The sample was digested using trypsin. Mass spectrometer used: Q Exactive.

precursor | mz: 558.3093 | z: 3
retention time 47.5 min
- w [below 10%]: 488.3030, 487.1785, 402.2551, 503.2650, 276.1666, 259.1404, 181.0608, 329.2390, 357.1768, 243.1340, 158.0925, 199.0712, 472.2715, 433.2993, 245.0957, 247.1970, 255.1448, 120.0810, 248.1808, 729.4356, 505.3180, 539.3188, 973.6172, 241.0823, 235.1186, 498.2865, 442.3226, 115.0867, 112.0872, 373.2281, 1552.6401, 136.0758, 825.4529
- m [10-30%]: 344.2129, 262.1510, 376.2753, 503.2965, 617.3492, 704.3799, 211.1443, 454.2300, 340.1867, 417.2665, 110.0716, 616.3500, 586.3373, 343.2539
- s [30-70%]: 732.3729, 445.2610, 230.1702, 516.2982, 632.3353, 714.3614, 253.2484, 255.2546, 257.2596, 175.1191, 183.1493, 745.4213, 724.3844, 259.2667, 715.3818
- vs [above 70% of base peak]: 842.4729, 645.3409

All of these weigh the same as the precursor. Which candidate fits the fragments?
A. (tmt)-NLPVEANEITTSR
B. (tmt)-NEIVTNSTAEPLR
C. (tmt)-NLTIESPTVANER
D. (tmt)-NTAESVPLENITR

Answer: D, (tmt)-NTAESVPLENITR. The b and y ions that match come to 3 for A, 3 for B, 2 for C and 11 for D.

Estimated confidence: near certain
Peaks accounted for:
- y7, 842.47
- b4, 645.34
- b5, 732.37
- b2, 445.26
- tag ion, 230.17
- b3, 516.30
- y5, 632.34
- b5-H2O, 714.36
- y1, 175.12
- int PL-CO, 183.15
- y6, 745.42
- b1, 344.21
- y4, 503.30
- a4, 617.35
- a5, 704.38
- int PL, 211.14
- int PLEN, 454.23
- int PLE, 340.19
- a2, 417.27
- a3, 488.30
- y2, 276.17
- y2-NH3, 259.14
- int LEN, 357.18
- int LE, 243.13
- y1-NH3, 158.09
- b3-H2O, 498.29
- immonium R-NH3, 112.09
- y7-NH3, 825.45